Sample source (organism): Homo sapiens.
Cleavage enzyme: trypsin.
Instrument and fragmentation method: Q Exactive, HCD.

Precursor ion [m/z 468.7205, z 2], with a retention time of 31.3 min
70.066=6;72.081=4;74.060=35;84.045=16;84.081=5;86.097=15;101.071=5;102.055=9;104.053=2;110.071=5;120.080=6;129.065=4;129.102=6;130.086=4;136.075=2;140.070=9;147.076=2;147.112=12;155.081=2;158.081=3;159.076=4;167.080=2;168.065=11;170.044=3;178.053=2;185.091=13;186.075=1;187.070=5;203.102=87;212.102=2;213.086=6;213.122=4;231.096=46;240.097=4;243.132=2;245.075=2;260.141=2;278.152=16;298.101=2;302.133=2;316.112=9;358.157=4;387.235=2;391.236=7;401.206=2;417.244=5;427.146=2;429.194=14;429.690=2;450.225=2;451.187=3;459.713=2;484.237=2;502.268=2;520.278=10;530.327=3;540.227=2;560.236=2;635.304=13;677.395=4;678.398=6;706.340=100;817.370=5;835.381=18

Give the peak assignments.
147.112 [y1], 278.152 [y2], 391.236 [y3], 520.278 [y4], 635.304 [y5], 706.340 [y6], 835.381 [y7], 231.096 [b2], 302.133 [b3], 129.102 [y1-H2O], 130.086 [y1-NH3], 260.141 [y2-H2O], 502.268 [y4-H2O], 817.370 [y7-H2O], 213.086 [b2-H2O], 74.060 [a1], 203.102 [a2], 459.713 [prec-H2O^2+], 159.076 [internal-AD-CO], 187.070 [internal-AD], 243.132 [internal-EL], 245.075 [internal-DE], 298.101 [internal-EAD-H2O], 316.112 [internal-EAD], 358.157 [internal-DEL], 429.194 [internal-ADEL], 84.045 [Imm-E-H2O], 84.081 [Imm-K-NH3], 86.097 [Imm-L/I], 102.055 [Imm-E], 104.053 [Imm-M]

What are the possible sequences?
TEADELMK, 99%

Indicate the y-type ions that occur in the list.
y1, y2, y3, y4, y5, y6 and y7.